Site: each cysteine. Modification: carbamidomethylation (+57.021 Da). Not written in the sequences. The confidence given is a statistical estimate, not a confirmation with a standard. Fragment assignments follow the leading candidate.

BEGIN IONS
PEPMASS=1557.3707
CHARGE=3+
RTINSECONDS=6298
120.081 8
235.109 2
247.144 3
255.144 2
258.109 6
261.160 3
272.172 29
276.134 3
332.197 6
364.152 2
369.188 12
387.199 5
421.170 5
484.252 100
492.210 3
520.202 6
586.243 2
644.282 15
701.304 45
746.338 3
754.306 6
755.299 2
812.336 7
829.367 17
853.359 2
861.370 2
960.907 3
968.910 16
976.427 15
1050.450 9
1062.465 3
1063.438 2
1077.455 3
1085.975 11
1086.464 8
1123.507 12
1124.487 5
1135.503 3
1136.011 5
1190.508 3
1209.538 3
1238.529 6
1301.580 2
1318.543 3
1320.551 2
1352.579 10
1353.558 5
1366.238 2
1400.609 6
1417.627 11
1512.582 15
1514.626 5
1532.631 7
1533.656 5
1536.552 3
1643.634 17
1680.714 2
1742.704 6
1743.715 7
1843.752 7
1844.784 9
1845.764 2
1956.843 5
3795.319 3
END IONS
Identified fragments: 272.172 [y2 +RP], 387.199 [y3 +D], 484.252 [y4 +P], 644.282 [y5 +C], 701.304 [y6 +G], 829.367 [y7 +Q], 976.427 [y8 +F], 1123.507 [y9 +F], 1238.529 [y10 +D], 1352.579 [y11 +N], 1512.582 [y12 +C], 1643.634 [y13 +M], 1742.704 [y14 +V], 1843.752 [y15 +T], 1956.843 [y16 +I], 746.338 [b7], 1190.508 [b11], 1318.543 [b12 +Q], 1417.627 [b13 +V], 1532.631 [b14 +D], 255.144 [y2-NH3], 369.188 [y3-H2O], 812.336 [y7-NH3], 1062.465 [y18-NH3²⁺], 1400.609 [b13-NH3], 1514.626 [b14-H2O], 235.109 [internal-YA], 247.144 [internal-VF], 258.109 [internal-QE], 261.160 [internal-FL], 276.134 [internal-FQ], 332.197 [internal-FLA], 364.152 [internal-EYA], 421.170 [internal-QEY], 492.210 [internal-QEYA], 520.202 [internal-DFQE], 120.081 [Imm-F], 1743.715 [y14 isotope]
Candidates:
* LMGSLDENSDQQVDFQEYAVFLALITVMCNDFFQGCPDRP | 99%
Modifications: only the fixed ones
Monoisotopic mass: 4669.0910 Da
Error: -0.2 ppm
Intensity explained: 78%

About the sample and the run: The sample material stems from Homo sapiens. Experimental condition: method: LC-MS/MS Q Exactive. The peptide ions were fragmented by HCD.